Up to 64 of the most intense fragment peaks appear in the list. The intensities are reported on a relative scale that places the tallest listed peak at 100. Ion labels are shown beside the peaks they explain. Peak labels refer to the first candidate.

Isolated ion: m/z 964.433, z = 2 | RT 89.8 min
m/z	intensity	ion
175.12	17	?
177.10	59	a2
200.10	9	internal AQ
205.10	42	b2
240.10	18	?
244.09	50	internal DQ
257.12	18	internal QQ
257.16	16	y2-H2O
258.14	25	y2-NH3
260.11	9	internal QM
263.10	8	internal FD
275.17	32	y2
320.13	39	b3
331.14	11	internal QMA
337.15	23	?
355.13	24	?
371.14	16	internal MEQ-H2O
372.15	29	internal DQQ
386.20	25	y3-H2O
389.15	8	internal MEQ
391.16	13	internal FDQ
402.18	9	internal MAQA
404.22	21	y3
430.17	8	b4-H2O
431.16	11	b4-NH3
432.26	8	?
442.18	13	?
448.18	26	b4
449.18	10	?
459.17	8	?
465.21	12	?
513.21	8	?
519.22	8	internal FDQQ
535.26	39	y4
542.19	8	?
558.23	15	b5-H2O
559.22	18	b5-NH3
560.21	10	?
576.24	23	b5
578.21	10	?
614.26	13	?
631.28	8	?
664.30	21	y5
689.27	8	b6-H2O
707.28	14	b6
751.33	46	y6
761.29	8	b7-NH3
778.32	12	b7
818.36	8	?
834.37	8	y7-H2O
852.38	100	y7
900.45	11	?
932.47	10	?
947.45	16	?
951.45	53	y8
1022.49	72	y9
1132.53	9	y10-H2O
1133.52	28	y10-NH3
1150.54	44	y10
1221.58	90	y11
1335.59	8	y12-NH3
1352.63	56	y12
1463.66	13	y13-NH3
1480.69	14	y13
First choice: GFDQQMAQAVTSEMEQK
Match probability: 99%
Other possibilities: -
Mods: none
Chemical formula: C79H126N22O30S2
Share of listed intensity explained: 84%

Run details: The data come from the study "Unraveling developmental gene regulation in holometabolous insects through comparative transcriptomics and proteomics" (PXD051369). The sample under study is from Bombyx mori. Conditions of this sample: material: whole animal; time: pupa, day 3 post-pupation; stage: pupa. Digestion: trypsin. MS instrument: Orbitrap Exploris 480 | fragmentation: HCD.